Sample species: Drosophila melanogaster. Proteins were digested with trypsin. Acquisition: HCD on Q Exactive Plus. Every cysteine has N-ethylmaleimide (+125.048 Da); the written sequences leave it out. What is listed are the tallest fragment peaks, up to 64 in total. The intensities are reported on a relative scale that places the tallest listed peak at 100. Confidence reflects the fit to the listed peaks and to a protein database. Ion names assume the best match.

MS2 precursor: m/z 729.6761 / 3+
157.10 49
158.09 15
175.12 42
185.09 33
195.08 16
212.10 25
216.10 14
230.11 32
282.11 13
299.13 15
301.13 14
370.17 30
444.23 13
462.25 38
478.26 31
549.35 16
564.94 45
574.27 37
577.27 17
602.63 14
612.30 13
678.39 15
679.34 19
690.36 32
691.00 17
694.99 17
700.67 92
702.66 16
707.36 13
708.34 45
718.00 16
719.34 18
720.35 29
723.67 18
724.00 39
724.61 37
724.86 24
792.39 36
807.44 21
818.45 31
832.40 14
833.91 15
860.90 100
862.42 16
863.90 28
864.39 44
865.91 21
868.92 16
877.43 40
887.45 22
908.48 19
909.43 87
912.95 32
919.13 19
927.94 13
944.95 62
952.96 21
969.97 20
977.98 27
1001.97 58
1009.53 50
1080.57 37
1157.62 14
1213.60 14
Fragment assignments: a2+ (157.10); y1-NH3+ (158.09); y1+ (175.12); b2+ (185.09); b3-NH3+ (282.11); b3+ (299.13); b4+ (370.17); y3+ (462.25); y7++ (478.26); y4+ (577.27); y5+ (690.36); y17+++ (700.67); prec-CH4SO+++ (708.34); prec-H2O+++ (723.67); prec-NH3+++ (724.00); y12++ (792.39); y6+ (818.45); y13-CH4SO++ (833.91); y13++ (865.91); y14-CH4SO++ (877.43); y14++ (909.43); y15-CH4SO++ (912.95); y15++ (944.95); y16-CH4SO++ (969.97); y16++ (1001.97); y9+ (1213.60)
Interpretation: SPNASM(+15.99)EQLEEHKLDTWR (secure)
Molecular formula: C92H143N27O33S
Calculated monoisotopic mass: 2186.0062 Da
Matched intensity: 50%
Protein match: LD22662p (SNF4Agamma, Q9VDD2)
Residues: 996-1013
Protein's organism: Drosophila melanogaster
Measured neutral mass: 2186.006 Da
Order taken from the database: E7-L9, T16-W17